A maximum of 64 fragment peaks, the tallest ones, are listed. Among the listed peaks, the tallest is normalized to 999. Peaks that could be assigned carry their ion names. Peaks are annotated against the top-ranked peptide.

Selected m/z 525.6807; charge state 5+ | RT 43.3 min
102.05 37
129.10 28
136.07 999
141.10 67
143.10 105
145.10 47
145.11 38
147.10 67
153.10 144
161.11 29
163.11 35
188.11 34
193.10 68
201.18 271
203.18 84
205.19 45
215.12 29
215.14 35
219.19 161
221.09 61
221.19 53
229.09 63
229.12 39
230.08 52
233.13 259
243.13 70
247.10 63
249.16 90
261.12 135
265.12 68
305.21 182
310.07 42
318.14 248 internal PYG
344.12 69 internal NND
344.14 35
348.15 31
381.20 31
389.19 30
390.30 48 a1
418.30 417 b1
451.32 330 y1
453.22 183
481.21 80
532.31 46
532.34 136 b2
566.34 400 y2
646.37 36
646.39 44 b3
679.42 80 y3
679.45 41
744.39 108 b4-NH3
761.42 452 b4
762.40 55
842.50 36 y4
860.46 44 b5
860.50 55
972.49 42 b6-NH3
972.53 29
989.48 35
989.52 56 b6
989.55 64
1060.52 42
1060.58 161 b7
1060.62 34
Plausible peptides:
1) [iTRAQ8plex]-INNDVEAPYGYIEYLDK[iTRAQ8plex] (prob. 0.99)
Molecular formula: C106[13C]14H182N26[15N]2O37
Calculated mass: 2623.3631 Da
Error: +1.5 ppm
Explained intensity: 38%
Cleavages seen: 11 of 16
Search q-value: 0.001

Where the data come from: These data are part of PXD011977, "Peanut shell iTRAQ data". Sample: Arachis hypogaea. Sample details: run type: fraction series; material: shell; extract: high-pH reversed-phase peptide fraction; itraq channels: mixed treatment conditions. Digested with trypsin. Run on TripleTOF 5600.